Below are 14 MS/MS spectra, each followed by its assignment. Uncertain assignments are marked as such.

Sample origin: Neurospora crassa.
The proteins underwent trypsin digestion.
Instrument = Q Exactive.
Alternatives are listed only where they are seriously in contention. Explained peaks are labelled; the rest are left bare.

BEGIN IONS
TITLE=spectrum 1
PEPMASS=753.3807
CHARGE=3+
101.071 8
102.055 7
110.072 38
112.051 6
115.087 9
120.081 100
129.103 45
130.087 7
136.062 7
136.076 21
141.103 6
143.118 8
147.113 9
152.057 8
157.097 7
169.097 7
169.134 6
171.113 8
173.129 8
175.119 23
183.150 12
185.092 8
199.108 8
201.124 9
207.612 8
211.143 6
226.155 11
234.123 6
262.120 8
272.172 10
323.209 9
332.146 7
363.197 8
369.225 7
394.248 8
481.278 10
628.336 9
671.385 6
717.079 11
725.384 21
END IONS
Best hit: none found
Precursor neutral mass: 2257.120 Da

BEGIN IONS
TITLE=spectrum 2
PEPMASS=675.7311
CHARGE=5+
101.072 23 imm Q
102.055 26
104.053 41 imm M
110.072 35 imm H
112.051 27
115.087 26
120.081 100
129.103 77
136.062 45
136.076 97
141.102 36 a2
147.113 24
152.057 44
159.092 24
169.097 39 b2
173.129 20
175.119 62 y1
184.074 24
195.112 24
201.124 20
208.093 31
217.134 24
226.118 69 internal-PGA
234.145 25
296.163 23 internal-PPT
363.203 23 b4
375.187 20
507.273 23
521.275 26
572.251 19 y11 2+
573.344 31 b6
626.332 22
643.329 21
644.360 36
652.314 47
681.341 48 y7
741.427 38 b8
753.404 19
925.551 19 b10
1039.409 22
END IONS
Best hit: APPPPLPALAPPT(ph)PQMPPPPVSPPTS(ph)PGASHGR selected as M+1
Reliability: 0.45
Runners-up: APPPPLPALAPPTPQMPPPPVS(ph)PPTS(ph)PGASHGR selected as M+1 (0.20); APPPPLPALAPPT(ph)PQMPPPPVSPPT(ph)SPGASHGR selected as M+1 (0.05)
Too few site-determining ions to place the modification firmly.
Precursor neutral mass: 3373.619 Da (M+1 peak)

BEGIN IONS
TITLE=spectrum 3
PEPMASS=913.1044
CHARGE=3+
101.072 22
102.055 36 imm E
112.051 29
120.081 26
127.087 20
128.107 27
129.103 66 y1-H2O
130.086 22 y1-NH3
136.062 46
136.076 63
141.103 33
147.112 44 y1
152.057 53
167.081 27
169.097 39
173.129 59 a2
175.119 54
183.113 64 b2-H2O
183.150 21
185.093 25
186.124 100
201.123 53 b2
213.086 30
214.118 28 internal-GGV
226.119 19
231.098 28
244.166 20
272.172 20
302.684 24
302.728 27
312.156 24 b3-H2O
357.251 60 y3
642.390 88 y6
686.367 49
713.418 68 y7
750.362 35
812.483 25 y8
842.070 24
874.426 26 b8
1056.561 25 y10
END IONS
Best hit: VTETESARPIS(ph)SGGVEDEVAPTSPIK selected as M+1
Reliability: 0.50
Runners-up: VTETESARPISS(ph)GGVEDEVAPTSPIK selected as M+1 (0.30)
Too few site-determining ions to place the modification firmly.
From protein: ADF-H domain-containing protein (NCU00432, U9W3H7); Residues: 324-349; Precursor neutral mass: 2736.291 Da (M+1 peak)

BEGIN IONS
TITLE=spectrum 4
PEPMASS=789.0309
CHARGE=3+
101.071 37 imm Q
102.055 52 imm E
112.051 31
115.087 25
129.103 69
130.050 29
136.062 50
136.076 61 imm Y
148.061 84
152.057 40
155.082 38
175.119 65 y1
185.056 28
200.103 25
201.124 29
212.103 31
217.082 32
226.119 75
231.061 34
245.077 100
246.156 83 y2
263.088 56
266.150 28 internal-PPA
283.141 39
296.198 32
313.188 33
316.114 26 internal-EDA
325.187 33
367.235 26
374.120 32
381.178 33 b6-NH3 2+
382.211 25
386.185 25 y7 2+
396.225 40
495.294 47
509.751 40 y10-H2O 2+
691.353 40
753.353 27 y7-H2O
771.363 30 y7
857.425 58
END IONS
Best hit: LKDEYEAQGLT(ph)PPAPPSEDAR selected as M+1
Reliability: 0.30
Runners-up: LKDEY(ph)EAQGLTPPAPPSEDAR selected as M+1 (0.25)
Too few site-determining ions to place the modification firmly.
Precursor neutral mass: 2364.071 Da (M+1 peak)

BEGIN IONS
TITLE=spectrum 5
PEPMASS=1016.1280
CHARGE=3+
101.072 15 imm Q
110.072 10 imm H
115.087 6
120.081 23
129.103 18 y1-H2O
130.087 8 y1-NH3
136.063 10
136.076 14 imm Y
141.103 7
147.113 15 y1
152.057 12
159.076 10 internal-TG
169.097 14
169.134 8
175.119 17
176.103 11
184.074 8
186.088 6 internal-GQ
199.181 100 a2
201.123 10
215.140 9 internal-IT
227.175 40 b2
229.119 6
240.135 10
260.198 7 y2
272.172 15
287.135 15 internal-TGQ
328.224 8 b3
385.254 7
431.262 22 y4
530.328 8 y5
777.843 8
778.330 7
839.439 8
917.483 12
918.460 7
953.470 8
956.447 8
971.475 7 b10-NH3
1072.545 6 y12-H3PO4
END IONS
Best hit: LITGQSSGLMGHGGPTSMYTNGGGS(ph)SVGNIK selected as M+1
Reliability: 0.25
Runners-up: LITGQSSGLMGHGGPTSMYTNGGGSS(ph)VGNIK selected as M+1 (0.15); LITGQSSGLMGHGGPTSMYT(ph)NGGGSSVGNIK selected as M+1 (0.10); LITGQ(deam)SSGLMGHGGPTSMYTNGGGSS(ph)VGNIK (0.05)
Precursor neutral mass: 3045.362 Da (M+1 peak)

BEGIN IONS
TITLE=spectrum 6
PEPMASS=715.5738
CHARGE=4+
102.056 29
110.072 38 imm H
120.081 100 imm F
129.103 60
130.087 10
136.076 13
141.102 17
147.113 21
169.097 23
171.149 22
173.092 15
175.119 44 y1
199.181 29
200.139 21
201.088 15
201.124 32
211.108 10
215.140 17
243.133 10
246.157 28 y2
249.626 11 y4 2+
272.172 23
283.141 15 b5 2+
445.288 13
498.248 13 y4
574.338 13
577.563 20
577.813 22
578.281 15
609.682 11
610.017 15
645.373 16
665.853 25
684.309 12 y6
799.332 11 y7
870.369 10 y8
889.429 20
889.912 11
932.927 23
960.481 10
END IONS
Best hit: RSSSFHRPRSPSM(ox)DDSAAADADHDAR selected as M+1
Reliability: 0.90
Runners-up: n/a
From protein: GTPase-activating protein GYP5 (NCU08499, Q7RUP0); Residues: 93-118; Precursor neutral mass: 2858.266 Da (M+1 peak)

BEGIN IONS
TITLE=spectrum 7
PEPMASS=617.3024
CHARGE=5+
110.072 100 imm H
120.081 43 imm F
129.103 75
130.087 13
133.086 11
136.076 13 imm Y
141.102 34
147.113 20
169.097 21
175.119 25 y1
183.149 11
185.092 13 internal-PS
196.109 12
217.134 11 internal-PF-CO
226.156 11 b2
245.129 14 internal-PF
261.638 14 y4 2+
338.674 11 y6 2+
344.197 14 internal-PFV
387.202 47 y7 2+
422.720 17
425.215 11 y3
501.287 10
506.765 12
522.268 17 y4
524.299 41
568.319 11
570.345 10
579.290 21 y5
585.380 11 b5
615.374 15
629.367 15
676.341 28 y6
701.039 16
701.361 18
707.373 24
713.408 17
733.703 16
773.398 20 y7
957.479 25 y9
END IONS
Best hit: KPFVLKPSFPYGS(ph)PSSTSHPSPPGPSYR selected as M+1
Reliability: 0.40
Runners-up: KPFVLKPS(ph)FPYGSPSSTSHPSPPGPSYR selected as M+1 (0.15); KPFVLKPSFPYGSPS(ph)STSHPSPPGPSYR selected as M+1 (0.10); KPFVLKPSFPYGSPSSTS(ph)HPSPPGPSYR selected as M+1 (0.10)
Too few site-determining ions to place the modification firmly.
Precursor neutral mass: 3081.476 Da (M+1 peak)

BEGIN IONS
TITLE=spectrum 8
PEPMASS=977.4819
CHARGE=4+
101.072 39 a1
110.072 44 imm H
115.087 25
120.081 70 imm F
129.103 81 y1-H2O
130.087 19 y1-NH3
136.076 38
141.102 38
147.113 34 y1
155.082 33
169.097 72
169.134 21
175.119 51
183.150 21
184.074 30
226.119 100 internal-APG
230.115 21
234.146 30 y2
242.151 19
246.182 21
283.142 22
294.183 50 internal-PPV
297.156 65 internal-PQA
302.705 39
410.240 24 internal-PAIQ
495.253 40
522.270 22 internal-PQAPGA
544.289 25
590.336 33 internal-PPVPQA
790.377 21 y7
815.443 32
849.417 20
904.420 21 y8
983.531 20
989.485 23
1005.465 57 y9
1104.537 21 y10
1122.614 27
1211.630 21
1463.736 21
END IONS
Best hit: QS(ph)IFGSHDKNLTGIPPVPQAPGAPAIQVTNNENAQSK selected as M+1
Reliability: 0.20
Runners-up: QSIFGS(ph)HDKNLTGIPPVPQAPGAPAIQVTNNENAQSK selected as M+1 (0.10); QSIFGSHDKNLT(ph)GIPPVPQAPGAPAIQVTNNENAQSK selected as M+1 (0.10); QSIFGSHDKN(deam)LT(ph)GIPPVPQAPGAPAIQVTNNENAQSK (0.10)
Precursor neutral mass: 3905.898 Da (M+1 peak)

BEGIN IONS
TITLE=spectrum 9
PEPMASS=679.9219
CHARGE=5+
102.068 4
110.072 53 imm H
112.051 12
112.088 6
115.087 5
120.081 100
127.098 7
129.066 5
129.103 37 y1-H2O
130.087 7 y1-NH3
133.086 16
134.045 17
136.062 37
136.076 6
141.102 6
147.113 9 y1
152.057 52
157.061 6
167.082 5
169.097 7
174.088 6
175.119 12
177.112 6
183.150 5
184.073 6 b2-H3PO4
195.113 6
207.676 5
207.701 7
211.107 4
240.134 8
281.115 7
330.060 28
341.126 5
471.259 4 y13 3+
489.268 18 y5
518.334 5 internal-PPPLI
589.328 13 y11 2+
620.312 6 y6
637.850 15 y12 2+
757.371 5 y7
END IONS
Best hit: NS(ph)PPAGPTSPLDTHHHDAAHPPPLIHMPSSAK selected as M+1
Reliability: 0.55
Runners-up: NSPPAGPTS(ph)PLDTHHHDAAHPPPLIHMPSSAK selected as M+1 (0.25)
Too few site-determining ions to place the modification firmly.
Precursor neutral mass: 3394.573 Da (M+1 peak)

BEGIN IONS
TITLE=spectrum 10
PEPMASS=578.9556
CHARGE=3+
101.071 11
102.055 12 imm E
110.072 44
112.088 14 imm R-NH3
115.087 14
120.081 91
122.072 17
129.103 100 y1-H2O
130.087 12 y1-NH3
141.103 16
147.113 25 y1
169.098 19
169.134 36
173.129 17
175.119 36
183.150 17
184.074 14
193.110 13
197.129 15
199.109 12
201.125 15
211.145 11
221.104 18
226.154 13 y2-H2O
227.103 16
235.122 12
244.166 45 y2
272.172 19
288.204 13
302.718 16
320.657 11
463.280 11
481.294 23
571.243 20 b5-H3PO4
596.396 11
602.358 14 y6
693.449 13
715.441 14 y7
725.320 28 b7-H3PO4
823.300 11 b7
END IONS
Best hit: RETDS(ph)PGPVLSSLAPK selected as M+1
Reliability: 0.85
Runners-up: n/a
From protein: Vacuolar protein-sorting-associated protein 36 (NCU06595, Q7S9S0); Residues: 266-281; Precursor neutral mass: 1733.845 Da (M+1 peak)

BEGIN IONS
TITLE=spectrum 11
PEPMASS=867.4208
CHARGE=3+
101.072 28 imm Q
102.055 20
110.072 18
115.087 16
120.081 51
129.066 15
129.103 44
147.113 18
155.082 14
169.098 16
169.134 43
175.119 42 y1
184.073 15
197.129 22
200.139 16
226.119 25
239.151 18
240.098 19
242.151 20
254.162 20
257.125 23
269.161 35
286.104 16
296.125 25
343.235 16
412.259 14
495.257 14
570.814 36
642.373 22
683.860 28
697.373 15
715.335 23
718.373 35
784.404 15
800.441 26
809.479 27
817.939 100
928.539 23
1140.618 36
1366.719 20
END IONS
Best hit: TTSSPAAPTPLRRSSTMNVSQS(ph)SR selected as M+1
Reliability: 0.35
Runners-up: n/a
Precursor neutral mass: 2599.241 Da (M+1 peak)

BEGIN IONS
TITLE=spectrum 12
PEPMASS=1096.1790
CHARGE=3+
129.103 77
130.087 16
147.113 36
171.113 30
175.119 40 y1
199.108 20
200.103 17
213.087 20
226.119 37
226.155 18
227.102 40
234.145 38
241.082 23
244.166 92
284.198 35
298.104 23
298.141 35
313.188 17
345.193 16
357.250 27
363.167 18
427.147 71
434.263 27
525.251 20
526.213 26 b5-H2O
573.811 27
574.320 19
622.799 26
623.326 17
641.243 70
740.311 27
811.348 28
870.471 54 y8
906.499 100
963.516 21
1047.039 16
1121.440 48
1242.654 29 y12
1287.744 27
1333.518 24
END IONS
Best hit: TSEPESEPS(ph)PLPEAITPEAPGAFPSTPAIER selected as M+2
Reliability: 0.20
Runners-up: TSEPESEPSPLPEAIT(ph)PEAPGAFPSTPAIER selected as M+2 (0.15); TS(ph)EPESEPSPLPEAITPEAPGAFPSTPAIER selected as M+2 (0.10)
Too few site-determining ions to place the modification firmly.
Precursor neutral mass: 3285.515 Da (M+2 peak)

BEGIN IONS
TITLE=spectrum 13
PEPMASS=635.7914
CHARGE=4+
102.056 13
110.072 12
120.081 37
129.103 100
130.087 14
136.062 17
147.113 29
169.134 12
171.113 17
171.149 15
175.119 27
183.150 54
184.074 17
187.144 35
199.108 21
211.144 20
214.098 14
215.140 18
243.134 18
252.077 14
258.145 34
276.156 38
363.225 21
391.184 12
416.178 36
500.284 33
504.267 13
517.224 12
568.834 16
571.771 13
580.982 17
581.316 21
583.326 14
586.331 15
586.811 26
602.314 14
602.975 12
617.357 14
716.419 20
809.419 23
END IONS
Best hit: none found
Precursor neutral mass: 2539.136 Da

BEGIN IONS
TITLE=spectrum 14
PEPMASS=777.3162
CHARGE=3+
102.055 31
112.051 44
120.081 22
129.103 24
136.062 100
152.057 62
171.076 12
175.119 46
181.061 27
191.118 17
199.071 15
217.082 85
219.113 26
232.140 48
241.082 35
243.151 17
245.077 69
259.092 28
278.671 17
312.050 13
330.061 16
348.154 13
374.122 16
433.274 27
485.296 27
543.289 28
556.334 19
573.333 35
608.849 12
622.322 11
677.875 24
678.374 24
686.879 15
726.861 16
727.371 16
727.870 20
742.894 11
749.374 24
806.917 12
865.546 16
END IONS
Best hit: no reliable match
Precursor neutral mass: 2328.927 Da